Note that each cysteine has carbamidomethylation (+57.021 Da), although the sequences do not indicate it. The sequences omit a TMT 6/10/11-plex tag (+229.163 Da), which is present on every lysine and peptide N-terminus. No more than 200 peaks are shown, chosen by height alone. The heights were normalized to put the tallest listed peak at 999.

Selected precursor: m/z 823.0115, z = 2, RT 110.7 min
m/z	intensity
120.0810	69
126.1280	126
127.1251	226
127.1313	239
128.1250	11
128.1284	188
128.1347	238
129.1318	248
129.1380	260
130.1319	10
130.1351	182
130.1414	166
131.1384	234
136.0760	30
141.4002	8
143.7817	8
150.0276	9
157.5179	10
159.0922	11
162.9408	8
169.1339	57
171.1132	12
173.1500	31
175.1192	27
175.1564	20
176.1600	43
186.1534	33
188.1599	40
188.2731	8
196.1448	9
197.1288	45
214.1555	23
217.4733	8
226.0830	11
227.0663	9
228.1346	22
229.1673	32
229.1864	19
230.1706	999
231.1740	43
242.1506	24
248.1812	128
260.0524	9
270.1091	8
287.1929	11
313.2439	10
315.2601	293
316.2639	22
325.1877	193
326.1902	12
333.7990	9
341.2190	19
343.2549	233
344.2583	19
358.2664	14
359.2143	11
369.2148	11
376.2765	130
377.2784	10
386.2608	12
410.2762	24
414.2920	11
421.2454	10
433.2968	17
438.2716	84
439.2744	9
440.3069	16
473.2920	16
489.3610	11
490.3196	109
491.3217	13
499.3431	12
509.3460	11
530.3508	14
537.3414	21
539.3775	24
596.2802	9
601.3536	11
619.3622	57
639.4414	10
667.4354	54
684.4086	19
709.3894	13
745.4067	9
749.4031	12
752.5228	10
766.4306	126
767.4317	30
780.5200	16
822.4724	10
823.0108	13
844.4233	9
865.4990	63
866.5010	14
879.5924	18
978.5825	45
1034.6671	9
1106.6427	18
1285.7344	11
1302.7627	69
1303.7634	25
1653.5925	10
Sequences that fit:
- IPVQLVFENK - 0.99
Modified residues: only the fixed ones
Precursor mass error: +4.1 ppm
Explained intensity: 84%
Backbone bonds with an ion: 9 of 9
Species: Mus musculus
Residues whose order the peaks leave open: none
Peak annotations: 376.2765 [y1], 490.3196 [y2], 619.3622 [y3], 766.4306 [y4], 865.4990 [y5], 978.5825 [y6], 1106.6427 [y7], 1302.7627 [y9], 343.2549 [b1], 440.3069 [b2], 539.3775 [b3], 667.4354 [b4], 780.5200 [b5], 879.5924 [b6], 358.2664 [y1-H2O], 473.2920 [y2-NH3], 601.3536 [y3-H2O], 749.4031 [y4-NH3], 1285.7344 [y9-NH3], 315.2601 [a1], 639.4414 [a4], 752.5228 [a5], 823.0108 [precursor++], 325.1877 [int. PVQ], 341.2190 [int. VQL], 438.2716 [int. PVQL], 537.3414 [int. PVQLV], 684.4086 [int. PVQLVF], 120.0810 [Imm-F], 230.1706 [cleaved tag], 126.1280 [reporter], 127.1251 [reporter], 127.1313 [reporter], 128.1250 [reporter], 128.1284 [reporter], 128.1347 [reporter], 129.1318 [reporter], 129.1380 [reporter], 130.1319 [reporter], 130.1351 [reporter], 130.1414 [reporter], 131.1384 [reporter], 231.1740 [cleaved tag iso1], 316.2639 [a1 iso1], 326.1902 [int. PVQ iso1], 344.2583 [b1 iso1], 377.2784 [y1 iso1], 439.2744 [int. PVQL iso1], 491.3217 [y2 iso1], 767.4317 [y4 iso1], 866.5010 [y5 iso1], 1303.7634 [y9 iso1]

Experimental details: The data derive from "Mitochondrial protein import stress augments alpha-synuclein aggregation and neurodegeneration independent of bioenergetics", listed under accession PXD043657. The sample derives from Mus musculus. Experimental condition: material: spinal cord, Triton X-100 insoluble fraction; extract: 0.5% Triton X-100 insoluble fraction. Protease for the digest: trypsin. Tandem mass spectra were obtained on Orbitrap Fusion Lumos.